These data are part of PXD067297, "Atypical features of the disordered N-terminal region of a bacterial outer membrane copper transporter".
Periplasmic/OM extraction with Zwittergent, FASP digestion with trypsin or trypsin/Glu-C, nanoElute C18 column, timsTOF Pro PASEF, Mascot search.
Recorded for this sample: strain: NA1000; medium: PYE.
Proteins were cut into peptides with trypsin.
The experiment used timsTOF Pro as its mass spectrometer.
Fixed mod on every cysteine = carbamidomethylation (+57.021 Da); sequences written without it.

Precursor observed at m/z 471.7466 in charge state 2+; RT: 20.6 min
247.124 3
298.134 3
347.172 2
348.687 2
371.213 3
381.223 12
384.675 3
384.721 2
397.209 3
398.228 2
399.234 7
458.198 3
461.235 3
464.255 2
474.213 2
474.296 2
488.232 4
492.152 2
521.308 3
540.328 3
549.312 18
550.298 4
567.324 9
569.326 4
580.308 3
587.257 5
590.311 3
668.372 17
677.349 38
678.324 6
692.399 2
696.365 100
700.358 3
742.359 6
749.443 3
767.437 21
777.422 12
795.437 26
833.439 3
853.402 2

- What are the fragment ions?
  247.124 is y2, 700.358 is y6, 399.234 is b3, 567.324 is b5, 696.365 is b6, 348.687 is b6^2+, 795.437 is b7, 398.228 is b7^2+, 381.223 is b3-H2O, 549.312 is b5-H2O, 550.298 is b5-NH3, 777.422 is b7-H2O, 668.372 is a6, 767.437 is a7, 397.209 is internal-PAEV

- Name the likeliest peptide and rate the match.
  ELRPAEVE (0.95)